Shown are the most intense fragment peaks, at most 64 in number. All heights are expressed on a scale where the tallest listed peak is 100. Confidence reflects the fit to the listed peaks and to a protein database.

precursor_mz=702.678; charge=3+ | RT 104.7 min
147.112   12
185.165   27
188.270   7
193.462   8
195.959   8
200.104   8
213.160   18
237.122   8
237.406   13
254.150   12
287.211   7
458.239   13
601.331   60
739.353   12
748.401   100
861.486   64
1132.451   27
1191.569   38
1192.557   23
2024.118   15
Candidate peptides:
1. ATVEGC[Carbamidomethyl]EQADAILFGSVGGPK (0.90)
Calculated monoisotopic mass: 2105.0099 Da; Explained intensity: 59%; Bonds covered: 5 of 20; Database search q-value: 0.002
Fragment assignments:
147.112   12 (y1)
185.165   27 (unassigned)
188.270   7 (unassigned)
193.462   8 (unassigned)
195.959   8 (unassigned)
200.104   8 (internal QA)
213.160   18 (unassigned)
237.122   8 (unassigned)
237.406   13 (unassigned)
254.150   12 (b3-18)
287.211   7 (unassigned)
458.239   13 (unassigned)
601.331   60 (y7)
739.353   12 (unassigned)
748.401   100 (y8)
861.486   64 (y9)
1132.451   27 (b11)
1191.569   38 (unassigned)
1192.557   23 (unassigned)
2024.118   15 (unassigned)

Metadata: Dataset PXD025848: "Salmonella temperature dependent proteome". Sample species: Salmonella enterica subsp. enterica serovar Typhimurium str. 14028S. The sample: strain: 14028s (NCTC 12023); genotype: wild type; material: whole cell lysate; treatment: growth temperature 20 °C; medium: LB medium. The proteins had been digested by trypsin. The instrument was Q Exactive.